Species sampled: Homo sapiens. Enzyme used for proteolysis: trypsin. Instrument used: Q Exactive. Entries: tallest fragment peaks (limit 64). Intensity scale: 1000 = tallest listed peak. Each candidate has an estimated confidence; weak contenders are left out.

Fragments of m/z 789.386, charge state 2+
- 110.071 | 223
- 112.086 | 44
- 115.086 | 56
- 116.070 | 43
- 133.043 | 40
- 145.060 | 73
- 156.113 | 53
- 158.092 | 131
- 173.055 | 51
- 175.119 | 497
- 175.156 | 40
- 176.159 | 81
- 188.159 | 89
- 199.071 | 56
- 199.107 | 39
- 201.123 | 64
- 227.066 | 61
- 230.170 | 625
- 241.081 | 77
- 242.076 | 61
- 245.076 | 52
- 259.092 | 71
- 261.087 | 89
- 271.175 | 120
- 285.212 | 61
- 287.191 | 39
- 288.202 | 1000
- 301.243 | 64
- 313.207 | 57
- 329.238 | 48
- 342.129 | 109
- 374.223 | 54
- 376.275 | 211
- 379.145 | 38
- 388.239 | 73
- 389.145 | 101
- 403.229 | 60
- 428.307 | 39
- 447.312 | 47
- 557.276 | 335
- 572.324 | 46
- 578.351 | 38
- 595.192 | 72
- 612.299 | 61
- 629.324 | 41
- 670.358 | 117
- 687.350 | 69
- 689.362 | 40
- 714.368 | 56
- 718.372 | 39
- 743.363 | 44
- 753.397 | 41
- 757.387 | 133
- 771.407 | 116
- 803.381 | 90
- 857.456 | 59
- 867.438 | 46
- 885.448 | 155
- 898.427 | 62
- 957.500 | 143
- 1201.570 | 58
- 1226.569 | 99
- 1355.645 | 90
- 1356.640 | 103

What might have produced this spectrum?
- (tmt)-M(ox)EDLTNPEDIR, probability 0.99

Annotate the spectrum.
112.086 imm. R-NH3, 158.092 y1-NH3, 175.119 y1, 230.170 cleaved tag, 271.175 y2-NH3, 288.202 y2, 342.129 int(PED), 403.229 y3, 557.276 b3-CH4SO, 612.299 y5-NH3, 629.324 y5, 670.358 b4-CH4SO, 743.363 y6, 757.387 precursor-CH4SO^2+, 771.407 b5-CH4SO, 885.448 b6-CH4SO, 957.500 y8, 1201.570 y10, 1226.569 b9-CH4SO

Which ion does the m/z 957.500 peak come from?
The identity of the m/z 957.500 peak is y8: the last 8 residues (LTNPEDIR), charge 1+.